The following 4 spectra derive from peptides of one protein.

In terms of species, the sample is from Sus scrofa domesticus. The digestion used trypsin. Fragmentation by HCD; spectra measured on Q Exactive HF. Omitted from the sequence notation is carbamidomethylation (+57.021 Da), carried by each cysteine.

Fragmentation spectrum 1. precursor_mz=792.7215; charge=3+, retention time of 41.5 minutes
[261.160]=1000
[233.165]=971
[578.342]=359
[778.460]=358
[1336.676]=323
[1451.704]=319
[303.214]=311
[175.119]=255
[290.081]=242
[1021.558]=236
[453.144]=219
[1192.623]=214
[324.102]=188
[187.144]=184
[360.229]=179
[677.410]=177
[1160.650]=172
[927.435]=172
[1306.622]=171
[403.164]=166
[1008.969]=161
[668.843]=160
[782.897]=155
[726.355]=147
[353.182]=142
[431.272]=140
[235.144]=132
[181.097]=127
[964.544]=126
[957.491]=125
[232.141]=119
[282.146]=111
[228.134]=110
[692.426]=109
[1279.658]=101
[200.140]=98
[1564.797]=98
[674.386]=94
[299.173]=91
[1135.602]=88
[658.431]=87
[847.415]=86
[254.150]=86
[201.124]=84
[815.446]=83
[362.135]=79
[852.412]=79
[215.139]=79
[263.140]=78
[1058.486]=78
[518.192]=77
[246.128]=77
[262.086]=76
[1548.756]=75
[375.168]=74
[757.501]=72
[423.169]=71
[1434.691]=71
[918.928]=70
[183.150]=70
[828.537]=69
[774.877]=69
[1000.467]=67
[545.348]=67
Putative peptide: FLVYCEIDGSGNGWTVFQKR (0.99)
Annotated peaks: b2 261.16 | a2 233.17 | y4 578.34 | y6 778.46 | y12 1336.68 | y13 1451.70 | y2 303.21 | y1 175.12 | CE internal 290.08 | y8 1021.56 | YCE internal 453.14 | y10 1192.62 | YC internal 324.10 | b3 360.23 | y5 677.41 | y16^2+ 927.44 | CEI internal 403.16 | y17^2+ 1008.97 | y12^2+ 668.84 | y14^2+ 782.90 | y13^2+ 726.36 | y3 431.27 | VY-CO internal 235.14 | y7 964.54 | y11 1279.66 | y14 1564.80 | y9 1135.60 | y15^2+ 847.42 | TV internal 201.12 | VY internal 263.14 | CEID internal 518.19 | CE-CO internal 262.09 | VYC internal 423.17 | y16-NH3^2+ 918.93

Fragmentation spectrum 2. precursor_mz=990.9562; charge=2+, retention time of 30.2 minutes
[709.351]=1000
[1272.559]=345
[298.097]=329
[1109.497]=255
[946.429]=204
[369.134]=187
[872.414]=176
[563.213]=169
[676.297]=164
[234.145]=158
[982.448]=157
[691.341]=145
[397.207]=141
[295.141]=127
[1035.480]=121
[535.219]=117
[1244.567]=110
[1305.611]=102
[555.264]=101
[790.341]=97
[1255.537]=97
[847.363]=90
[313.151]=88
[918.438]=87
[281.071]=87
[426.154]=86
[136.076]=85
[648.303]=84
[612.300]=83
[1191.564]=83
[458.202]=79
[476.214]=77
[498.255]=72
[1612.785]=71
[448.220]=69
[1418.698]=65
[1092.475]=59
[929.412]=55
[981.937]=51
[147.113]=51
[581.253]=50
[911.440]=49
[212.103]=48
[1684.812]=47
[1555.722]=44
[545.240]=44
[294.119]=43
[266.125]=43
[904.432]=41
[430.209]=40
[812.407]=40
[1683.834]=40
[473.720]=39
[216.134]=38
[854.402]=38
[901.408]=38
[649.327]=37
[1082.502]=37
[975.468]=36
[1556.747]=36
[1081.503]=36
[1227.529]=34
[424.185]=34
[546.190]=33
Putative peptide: CHAGHLNGVYYPGGTYSK (0.99)
Annotated peaks: y7 709.35 | b11 1272.56 | b2 298.10 | b10 1109.50 | b9 946.43 | b3 369.13 | y8 872.41 | b5 563.21 | b6 676.30 | y2 234.15 | precursor-NH3^2+ 982.45 | y7-H2O 691.34 | y3 397.21 | y9 1035.48 | a5 535.22 | a11 1244.57 | y12 1305.61 | b7 790.34 | b11-NH3 1255.54 | b8 847.36 | PGGT internal 313.15 | a9 918.44 | b4 426.15 | imm. Y 136.08 | a6 648.30 | y6 612.30 | y11 1191.56 | PGGTY internal 476.21 | y4 498.26 | y15 1612.79 | y13 1418.70 | b10-NH3 1092.48 | b9-NH3 929.41 | y1 147.11 | PGG internal 212.10 | HAG internal 266.13 | b9^2+ 473.72 | y2-H2O 216.13 | y8-H2O 854.40 | a10 isotope 1082.50 | a10 1081.50 | YYP internal 424.19

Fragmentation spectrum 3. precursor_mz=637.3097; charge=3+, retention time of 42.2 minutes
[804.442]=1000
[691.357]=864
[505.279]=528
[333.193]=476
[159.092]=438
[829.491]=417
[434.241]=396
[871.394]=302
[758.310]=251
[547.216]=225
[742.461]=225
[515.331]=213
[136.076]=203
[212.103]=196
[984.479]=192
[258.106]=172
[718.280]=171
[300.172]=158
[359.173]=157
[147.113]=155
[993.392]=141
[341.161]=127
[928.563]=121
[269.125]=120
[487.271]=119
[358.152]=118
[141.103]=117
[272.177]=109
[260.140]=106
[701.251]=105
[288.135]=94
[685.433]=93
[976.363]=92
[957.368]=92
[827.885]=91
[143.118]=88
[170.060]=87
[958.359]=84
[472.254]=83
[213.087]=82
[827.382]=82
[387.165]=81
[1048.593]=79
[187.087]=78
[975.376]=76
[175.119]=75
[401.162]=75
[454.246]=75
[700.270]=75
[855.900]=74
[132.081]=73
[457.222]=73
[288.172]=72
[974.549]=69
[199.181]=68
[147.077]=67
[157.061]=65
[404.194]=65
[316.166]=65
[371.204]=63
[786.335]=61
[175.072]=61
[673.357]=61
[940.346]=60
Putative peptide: SSTPNGYDNGIIWATWK (0.99)
Annotated peaks: y6 804.44 | y5 691.36 | y4 505.28 | y2 333.19 | imm. W 159.09 | y3 434.24 | PNGYD internal 547.22 | imm. Y 136.08 | PN internal 212.10 | b3-H2O 258.11 | IW internal 300.17 | WAT internal 359.17 | y1 147.11 | b10 993.39 | WAT-H2O internal 341.16 | PNG internal 269.13 | y4-H2O 487.27 | IW-CO internal 272.18 | TW-CO internal 260.14 | TW internal 288.14 | b10-NH3 976.36 | IWAT internal 472.25 | b10-H2O 975.38 | y8 974.55 | a2 147.08 | b2-H2O 157.06 | y2-NH3 316.17 | b2 175.07

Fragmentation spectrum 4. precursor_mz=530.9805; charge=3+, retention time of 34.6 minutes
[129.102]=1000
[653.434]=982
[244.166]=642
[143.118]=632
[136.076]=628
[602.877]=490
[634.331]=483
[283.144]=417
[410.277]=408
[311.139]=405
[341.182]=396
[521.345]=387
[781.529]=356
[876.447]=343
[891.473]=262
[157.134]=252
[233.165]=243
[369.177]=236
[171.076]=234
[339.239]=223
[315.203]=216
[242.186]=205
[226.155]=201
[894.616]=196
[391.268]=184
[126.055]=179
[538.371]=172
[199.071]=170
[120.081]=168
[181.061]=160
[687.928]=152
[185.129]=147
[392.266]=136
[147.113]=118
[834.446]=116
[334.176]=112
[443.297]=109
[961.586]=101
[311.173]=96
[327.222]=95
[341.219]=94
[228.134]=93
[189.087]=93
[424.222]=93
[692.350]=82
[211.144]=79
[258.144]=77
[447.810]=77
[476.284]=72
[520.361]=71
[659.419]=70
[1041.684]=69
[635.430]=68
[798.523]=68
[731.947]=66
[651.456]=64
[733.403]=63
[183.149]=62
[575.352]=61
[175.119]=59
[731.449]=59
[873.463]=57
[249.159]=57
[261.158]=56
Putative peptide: ESGLYFIKPLKAPK (0.99)
Annotated peaks: y1-H2O 129.10 | y6 653.43 | y2 244.17 | imm. Y 136.08 | y10^2+ 602.88 | PLKA internal 410.28 | y9^2+ 521.35 | y7 781.53 | b4-H2O 369.18 | IKP internal 339.24 | y3 315.20 | y2-H2O 226.16 | y8 894.62 | y7^2+ 391.27 | b2-H2O 199.07 | imm. F 120.08 | y12^2+ 687.93 | y1 147.11 | GLY internal 334.18 | y4 443.30 | y6^2+ 327.22 | a2 189.09 | LYF internal 424.22 | SGL internal 258.14 | y8^2+ 447.81 | y11^2+ 659.42 | y9 1041.68 | y13^2+ isotope 731.95 | y13^2+ 731.45

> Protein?
Fibrinogen gamma chain (FGG, A0A8D1JIK3).

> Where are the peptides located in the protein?
ESGLYFIKPLKAPK (190-203), FLVYCEIDGSGNGWTVFQKR (205-224), CHAGHLNGVYYPGGTYSK (366-383), SSTPNGYDNGIIWATWK (384-400).

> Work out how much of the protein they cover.
15% of the protein: 69 of 454 residues.